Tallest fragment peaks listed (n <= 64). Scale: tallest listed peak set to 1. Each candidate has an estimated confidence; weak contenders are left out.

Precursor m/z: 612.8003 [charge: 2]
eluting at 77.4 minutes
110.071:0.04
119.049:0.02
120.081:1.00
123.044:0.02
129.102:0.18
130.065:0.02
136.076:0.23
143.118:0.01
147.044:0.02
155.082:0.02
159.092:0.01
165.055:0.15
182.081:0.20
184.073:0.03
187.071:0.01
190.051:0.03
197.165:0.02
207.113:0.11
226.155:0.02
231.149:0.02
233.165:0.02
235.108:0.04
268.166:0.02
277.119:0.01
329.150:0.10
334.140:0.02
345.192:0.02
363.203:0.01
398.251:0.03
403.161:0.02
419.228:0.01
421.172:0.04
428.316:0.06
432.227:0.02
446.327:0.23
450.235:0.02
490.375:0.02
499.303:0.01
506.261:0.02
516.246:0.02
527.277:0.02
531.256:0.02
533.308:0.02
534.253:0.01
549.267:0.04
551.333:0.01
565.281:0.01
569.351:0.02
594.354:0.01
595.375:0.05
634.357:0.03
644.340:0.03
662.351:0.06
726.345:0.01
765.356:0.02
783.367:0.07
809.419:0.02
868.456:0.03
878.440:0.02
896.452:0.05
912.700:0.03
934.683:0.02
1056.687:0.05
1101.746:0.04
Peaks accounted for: y1+ (182.081) | y2+ (329.150) | b2+ (235.108) | b3+ (363.203) | b4+ (450.235) | b6+ (726.345) | b7+ (783.367) | b8+ (896.452) | b3-H2O+ (345.192) | b4-H2O+ (432.227) | b7-H2O+ (765.356) | b8-H2O+ (878.440) | a2+ (207.113) | a8+ (868.456) | internal-EG (187.071) | internal-FE (277.119) | internal-FEG (334.140) | internal-SFEG (421.172) | imm(F) (120.081) | imm(Y) (136.076)
Top candidate: SFKSFEGLFY
Posterior probability: 99%
Formula: C61H81N11O16
Monoisotopic mass: 1223.5863 Da
Bond coverage: 7 of 9
Source protein: Clathrin heavy chain 1 (CLTC, Q00610)
Organism: Homo sapiens

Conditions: The biological material was derived from Homo sapiens. Take into account that no protease digestion was applied to these peptides. Acquisition instrument: orbitrap.